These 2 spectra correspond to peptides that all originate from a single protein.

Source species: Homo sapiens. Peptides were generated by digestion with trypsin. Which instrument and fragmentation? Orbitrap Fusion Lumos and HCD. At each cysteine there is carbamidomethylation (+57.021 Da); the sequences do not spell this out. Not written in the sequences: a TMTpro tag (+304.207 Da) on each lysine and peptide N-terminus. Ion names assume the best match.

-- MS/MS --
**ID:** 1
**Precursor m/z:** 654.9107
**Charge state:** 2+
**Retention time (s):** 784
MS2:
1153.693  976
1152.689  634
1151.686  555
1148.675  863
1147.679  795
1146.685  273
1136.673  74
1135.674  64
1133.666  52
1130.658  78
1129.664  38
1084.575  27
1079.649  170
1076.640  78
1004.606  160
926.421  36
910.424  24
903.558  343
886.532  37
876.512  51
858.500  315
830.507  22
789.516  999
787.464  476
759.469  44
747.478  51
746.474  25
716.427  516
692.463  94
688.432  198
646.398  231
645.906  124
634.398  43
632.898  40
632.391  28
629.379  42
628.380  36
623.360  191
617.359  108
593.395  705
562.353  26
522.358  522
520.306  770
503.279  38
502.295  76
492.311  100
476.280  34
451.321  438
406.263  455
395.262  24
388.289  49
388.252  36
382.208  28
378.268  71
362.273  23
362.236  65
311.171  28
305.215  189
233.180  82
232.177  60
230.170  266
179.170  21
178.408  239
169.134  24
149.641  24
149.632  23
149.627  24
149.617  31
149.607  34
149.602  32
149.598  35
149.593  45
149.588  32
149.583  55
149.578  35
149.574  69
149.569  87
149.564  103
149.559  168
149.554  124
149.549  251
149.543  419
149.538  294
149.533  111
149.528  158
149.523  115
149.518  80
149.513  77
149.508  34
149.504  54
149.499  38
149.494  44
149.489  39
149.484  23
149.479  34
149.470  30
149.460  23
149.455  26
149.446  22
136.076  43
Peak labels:
305.22 intact tag
311.17 int(NPV)
378.27 a1
382.21 int(NPVA)
395.26 y5 2+
406.26 b1
451.32 y1
492.31 a2
502.30 b2-H2O
503.28 b2-NH3
520.31 b2
522.36 y2
593.40 y3
617.36 b3
645.91 parent-H2O 2+
646.40 parent-NH3 2+
688.43 a4
692.46 y4
716.43 b4
759.47 a5
787.46 b5
789.52 y5
830.51 a6
858.50 b6
886.53 y6-NH3
903.56 y6
Proposed sequence: TNPVAAK
Est. probability: 99%

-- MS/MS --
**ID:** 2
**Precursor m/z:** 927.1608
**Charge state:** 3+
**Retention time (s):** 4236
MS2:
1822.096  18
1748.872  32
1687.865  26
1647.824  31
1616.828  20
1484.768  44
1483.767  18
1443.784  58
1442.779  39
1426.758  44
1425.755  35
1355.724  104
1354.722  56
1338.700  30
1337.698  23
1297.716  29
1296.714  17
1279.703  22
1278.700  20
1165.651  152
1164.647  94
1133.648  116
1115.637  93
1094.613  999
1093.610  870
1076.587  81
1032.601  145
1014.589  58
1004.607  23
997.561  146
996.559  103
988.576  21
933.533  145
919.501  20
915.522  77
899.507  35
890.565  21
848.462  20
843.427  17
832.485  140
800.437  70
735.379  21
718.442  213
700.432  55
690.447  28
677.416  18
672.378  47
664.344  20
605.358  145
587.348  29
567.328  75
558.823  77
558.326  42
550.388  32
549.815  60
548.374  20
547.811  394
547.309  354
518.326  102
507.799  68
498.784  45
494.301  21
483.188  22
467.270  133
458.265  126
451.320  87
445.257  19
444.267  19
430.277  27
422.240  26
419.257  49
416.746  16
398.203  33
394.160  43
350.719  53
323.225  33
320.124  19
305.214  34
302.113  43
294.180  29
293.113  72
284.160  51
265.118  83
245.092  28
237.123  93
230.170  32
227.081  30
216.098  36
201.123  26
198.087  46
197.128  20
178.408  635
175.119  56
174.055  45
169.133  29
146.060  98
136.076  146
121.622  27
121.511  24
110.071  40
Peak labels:
136.08 imm(Y)
169.13 int(PV-CO)
175.12 y1
197.13 int(PV)
198.09 int(NT-H2O)
201.12 int(SI)
216.10 int(NT)
237.12 int(TY-CO)
265.12 int(TY)
293.11 int(YE)
294.18 int(PPV)
302.11 int(EW(+3.99)-H2O)
305.21 intact tag
320.12 int(EW(+3.99))
394.16 int(TYE)
419.26 b1
422.24 int(PPVQ)
430.28 y4
483.19 int(YEW(+3.99))
498.78 y9 2+
518.33 b2
547.31 y10 2+
547.81 y10 2+ M+1
587.35 b3-H2O
605.36 b3
664.34 int(PPVQNQ)
672.38 y6
690.45 a4
700.43 b4-H2O
718.44 b4
800.44 y7
832.49 b5
899.51 y8
915.52 b6-H2O
933.53 b6
996.56 y9
1004.61 a7
1014.59 b7-H2O
1032.60 b7
1076.59 y10-NH3
1093.61 y10
1094.61 y10 M+1
1115.64 b8-H2O
1133.65 b8
1164.65 y11
1278.70 b9-H2O
1279.70 b9-H2O M+1
1296.71 b9
1337.70 y12-NH3
1338.70 y12-NH3 M+1
1354.72 y12
1425.76 b10
1426.76 b10 M+1
1483.77 y13
Proposed sequence: NVSINTVTYEW(+3.99)APPVQNQALAR
Est. probability: 90%

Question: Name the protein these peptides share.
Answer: Testin (TES, Q9UGI8).

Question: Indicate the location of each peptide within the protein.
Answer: TNPVAAK (95-101), NVSINTVTYEWAPPVQNQALAR (103-124).

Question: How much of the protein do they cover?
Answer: Sequence coverage is 7% (29 of 421 residues).